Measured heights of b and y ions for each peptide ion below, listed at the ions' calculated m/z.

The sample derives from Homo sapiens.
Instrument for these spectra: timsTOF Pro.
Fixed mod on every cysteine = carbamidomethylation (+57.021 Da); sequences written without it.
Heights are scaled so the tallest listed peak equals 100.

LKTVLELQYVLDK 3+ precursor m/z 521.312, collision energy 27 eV
262.140  100 (y2),
442.302  72 (b4),
555.386  56 (b5),
797.513  51 (b7),
242.186  50 (b2),
637.356  49 (y5),
684.429  48 (b6),
765.414  48 (y6),
375.224  41 (y3),
474.292  41 (y4),
504.274  38 (y8^2),
1007.541  36 (y8),
925.572  33 (b8),
878.498  29 (y7)

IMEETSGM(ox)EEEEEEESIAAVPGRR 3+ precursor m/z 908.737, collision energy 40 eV
786.387  100 (y14^2),
374.174  92 (b3),
388.242  85 (y3),
363.722  79 (y7^2),
245.132  73 (b2),
1060.974  67 (y19^2),
604.265  56 (b5),
657.344  56 (y12^2),
915.429  56 (y16^2),
503.217  52 (b4),
1111.498  51 (y20^2),
485.294  50 (y4),
1240.540  39 (y22^2),
1306.060  38 (y23^2),
655.400  33 (y6),
691.297  32 (b6),
1017.458  32 (y18^2),
850.908  29 (y15^2),
1055.596  28 (y10),
1176.019  6 (y21^2)

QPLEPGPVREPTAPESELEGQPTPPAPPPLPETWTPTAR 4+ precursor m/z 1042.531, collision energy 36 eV
963.510  100 (y18^2),
731.888  98 (y13^2),
468.245  60 (b4),
529.767  55 (y9^2),
545.304  51 (y5),
683.362  46 (y12^2),
1058.526  45 (y9),
864.459  32 (y16^2),
1301.685  30 (b12),
832.431  28 (y7),
1353.174  25 (b26^2),
1220.603  24 (b23^2),
1121.553  17 (b21^2)

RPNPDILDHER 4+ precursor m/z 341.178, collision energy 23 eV
556.247  100 (y4),
441.220  72 (y3),
368.204  52 (b3),
669.331  43 (y5),
594.294  42 (b10^2),
254.161  40 (b2),
278.627  39 (y4^2),
994.495  34 (y8),
580.284  33 (b5),
497.751  32 (y8^2),
897.442  17 (y7),
782.416  12 (y6)

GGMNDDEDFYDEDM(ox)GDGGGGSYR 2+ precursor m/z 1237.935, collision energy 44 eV
834.257  100 (b8),
972.384  90 (y10),
596.279  84 (y6),
475.161  69 (b5),
1259.416  65 (b11),
653.300  58 (y7),
1144.389  57 (b10),
539.257  56 (y5),
1494.544  53 (y14),
825.349  51 (y9),
1331.480  50 (y13),
425.214  48 (y3),
1087.411  43 (y11),
981.325  38 (b9),
1216.453  38 (y12)

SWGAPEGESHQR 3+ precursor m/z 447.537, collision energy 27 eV
656.311  100 (y5),
470.218  95 (y8^2),
331.140  75 (b3),
685.294  70 (b7),
527.268  64 (y4),
713.333  59 (y6),
842.375  45 (y7),
440.236  41 (y3),
939.428  40 (y8),
264.138  37 (y4^2)